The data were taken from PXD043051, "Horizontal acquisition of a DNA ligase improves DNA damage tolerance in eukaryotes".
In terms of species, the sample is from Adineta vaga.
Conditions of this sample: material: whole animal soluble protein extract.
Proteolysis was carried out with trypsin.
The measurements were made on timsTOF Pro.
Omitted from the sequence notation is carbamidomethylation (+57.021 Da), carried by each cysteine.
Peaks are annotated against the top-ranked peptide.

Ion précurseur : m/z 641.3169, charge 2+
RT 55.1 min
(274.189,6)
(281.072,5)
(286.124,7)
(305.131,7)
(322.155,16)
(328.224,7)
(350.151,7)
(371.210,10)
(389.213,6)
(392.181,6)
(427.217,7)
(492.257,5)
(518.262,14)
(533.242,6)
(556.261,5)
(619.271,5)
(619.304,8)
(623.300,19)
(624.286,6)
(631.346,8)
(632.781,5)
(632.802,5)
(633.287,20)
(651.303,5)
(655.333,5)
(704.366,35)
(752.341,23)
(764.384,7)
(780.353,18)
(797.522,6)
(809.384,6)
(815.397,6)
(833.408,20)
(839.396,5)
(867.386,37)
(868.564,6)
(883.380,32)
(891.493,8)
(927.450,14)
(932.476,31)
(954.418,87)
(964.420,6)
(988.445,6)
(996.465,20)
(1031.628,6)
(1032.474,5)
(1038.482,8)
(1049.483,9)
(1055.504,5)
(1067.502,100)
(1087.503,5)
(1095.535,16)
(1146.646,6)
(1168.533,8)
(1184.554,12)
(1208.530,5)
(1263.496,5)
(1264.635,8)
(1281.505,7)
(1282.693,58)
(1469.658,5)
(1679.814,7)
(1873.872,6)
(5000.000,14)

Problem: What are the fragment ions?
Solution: 274.189 (y2); 389.213 (y3); 518.262 (y4); 633.287 (y5); 780.353 (y6); 867.386 (y7); 954.418 (y8); 1067.502 (y9); 328.224 (b3); 764.384 (b7); 1049.483 (y9-H2O); 631.346 (b6-H2O); 632.802 (prec-NH3++)

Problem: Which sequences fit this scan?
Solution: TILSSFDEDVR
Estimated confidence: 0.99

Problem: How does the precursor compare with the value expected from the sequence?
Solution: Taking 641.3197 as the calculated m/z, the error equals -4.4 ppm.

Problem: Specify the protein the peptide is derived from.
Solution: Glutathione-disulfide reductase (EDS130_LOCUS8653, A0A813Y724, Adineta ricciae), residues 213 to 223; it is shared, with other genes numbering 1.